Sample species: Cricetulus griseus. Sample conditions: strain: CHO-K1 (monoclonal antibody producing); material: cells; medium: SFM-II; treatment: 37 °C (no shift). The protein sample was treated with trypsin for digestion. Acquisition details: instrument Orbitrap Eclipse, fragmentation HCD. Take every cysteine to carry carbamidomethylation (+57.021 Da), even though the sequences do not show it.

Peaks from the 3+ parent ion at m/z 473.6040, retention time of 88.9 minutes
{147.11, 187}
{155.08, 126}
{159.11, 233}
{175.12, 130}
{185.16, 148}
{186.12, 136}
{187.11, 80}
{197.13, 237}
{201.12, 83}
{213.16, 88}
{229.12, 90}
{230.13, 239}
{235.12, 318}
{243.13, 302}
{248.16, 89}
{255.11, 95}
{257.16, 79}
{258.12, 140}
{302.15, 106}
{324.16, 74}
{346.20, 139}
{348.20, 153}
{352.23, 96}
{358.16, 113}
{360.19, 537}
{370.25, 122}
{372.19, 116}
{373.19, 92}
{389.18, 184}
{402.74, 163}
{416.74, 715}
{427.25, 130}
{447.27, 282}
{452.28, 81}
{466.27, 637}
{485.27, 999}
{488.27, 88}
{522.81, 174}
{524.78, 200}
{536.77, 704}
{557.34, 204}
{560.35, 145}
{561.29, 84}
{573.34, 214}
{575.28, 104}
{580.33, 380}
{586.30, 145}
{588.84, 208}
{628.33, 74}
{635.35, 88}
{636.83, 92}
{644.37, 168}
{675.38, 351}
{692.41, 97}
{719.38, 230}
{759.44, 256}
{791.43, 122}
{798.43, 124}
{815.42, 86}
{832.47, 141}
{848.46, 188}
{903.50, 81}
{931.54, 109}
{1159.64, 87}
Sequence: AGKLDPHLVLDQL - near certain
Molecular formula: C64H107N17O19
Calculated mass: 1417.7929 Da
Error: -1.9 ppm
Matched intensity: 55%
Backbone bonds with an ion: 9 of 12
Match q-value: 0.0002
Specificity: one end was not made by the enzyme
Residues whose order the peaks leave open: A1-K3, P6-H7
What each peak is: b5 = 485.27, b8^2 = 416.74, b9^2 = 466.27, b7^2 = 360.19, b11^2 = 580.33, internal PHLVLD = 675.38, internal PH = 235.12, y2-NH3 = 243.13, internal PHLV = 447.27, b7 = 719.38, b10^2 = 522.81, b12^2 = 644.37, internal PHL = 348.20, internal LV-CO = 185.16, internal PHLVL = 560.35, b8 = 832.47, internal GK = 186.12, b4 = 370.25, y3-NH3 = 358.16, b9 = 931.54, b4-H2O = 352.23, internal LD = 229.12, internal LV = 213.16, b12-H2O^2 = 635.35, y4 = 488.27, b11 = 1159.64, internal LD-CO = 201.12, b3 = 257.16